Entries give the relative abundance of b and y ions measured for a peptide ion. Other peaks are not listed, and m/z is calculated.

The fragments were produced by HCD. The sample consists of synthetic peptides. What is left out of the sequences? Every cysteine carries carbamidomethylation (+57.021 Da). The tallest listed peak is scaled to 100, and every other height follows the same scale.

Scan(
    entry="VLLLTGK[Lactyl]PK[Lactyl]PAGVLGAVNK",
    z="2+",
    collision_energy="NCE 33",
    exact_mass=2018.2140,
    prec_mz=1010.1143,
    mz_values=[147.113,213.160,261.156,326.244,360.224,431.261,439.328,488.283,540.376,597.397,601.367,611.861,700.435,711.919,757.457,797.513,828.494,925.547,1125.663,1222.715,1422.832,1479.853,1580.901,1693.985],
    intensity_values=[3.4,38.5,9.0,30.9,4.8,2.3,5.1,13.2,2.6,3.1,14.7,7.1,3.3,2.5,8.5,5.7,2.1,67.9,3.0,100.0,7.8,18.3,11.9,2.2],
    label=["y1","b2","y2","b3","y3","y4","b4","y5","b5","b6","y6","y12^2+","y7","y13^2+","y8","b7","y9","y10","y11","y12","y13","y14","y15","y16"]
)

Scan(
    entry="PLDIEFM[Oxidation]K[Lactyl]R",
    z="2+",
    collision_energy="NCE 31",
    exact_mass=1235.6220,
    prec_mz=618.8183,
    mz_values=[175.119,211.144,326.171,375.235,399.694,439.255,456.236,522.270,568.298,570.292,669.339,715.366,798.381,911.466,1026.492,1139.577],
    intensity_values=[35.4,45.5,100.0,18.2,0.5,13.8,4.2,9.4,10.0,3.3,27.1,0.8,48.3,24.7,70.3,29.8],
    label=["y1","b2","b3","y2","y5^2+","b4","y6^2+","y3","b5","y8^2+","y4","b6","y5","y6","y7","y8"]
)

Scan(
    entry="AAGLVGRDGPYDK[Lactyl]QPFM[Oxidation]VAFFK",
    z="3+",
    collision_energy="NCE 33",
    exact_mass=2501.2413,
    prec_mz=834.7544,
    mz_values=[143.081,147.113,200.103,294.181,313.187,313.193,412.255,686.846,905.459,1057.542,1130.570],
    intensity_values=[21.9,70.8,11.1,13.6,100.0,100.0,17.3,11.4,15.1,15.2,13.0],
    label=["b2","y1","b3","y2","b4","b7^2+","b5","b13^2+","y7","b11","y9"]
)